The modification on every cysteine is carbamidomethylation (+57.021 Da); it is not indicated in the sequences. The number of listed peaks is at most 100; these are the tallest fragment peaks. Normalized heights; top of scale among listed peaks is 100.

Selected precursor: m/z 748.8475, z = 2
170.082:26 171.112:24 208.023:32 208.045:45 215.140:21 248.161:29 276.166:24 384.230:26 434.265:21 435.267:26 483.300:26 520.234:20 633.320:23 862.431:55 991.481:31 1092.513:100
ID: VASM[Oxidation]TETQIDETR
How sure: firm
PTMs: oxidation on M4; Chemical formula: C59H101N17O26S; Calculated monoisotopic mass: 1495.6824 Da; Precursor mass error: -1.3 ppm; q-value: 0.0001; Observed mass: 1495.680 Da; Order not shown by the fragments: V1-A2, S3-M4, T5-E6, T7-Q8, D10-E11, T12-R13
Interpreted peaks: y2+ +TR at 276.166 | y4+ +DE at 520.234 | y5+ +I at 633.320 | y7+ +TQ at 862.431 | y9+ +TE at 1092.513 | b2+ +VA at 171.112

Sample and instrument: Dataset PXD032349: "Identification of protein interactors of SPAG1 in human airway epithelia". Sample from Homo sapiens. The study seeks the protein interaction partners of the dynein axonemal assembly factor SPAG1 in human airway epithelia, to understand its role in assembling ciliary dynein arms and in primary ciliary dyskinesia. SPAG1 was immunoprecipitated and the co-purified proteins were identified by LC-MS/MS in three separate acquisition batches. Protein cleavage by trypsin. Note that the data were acquired on Q Exactive HF with HCD fragmentation.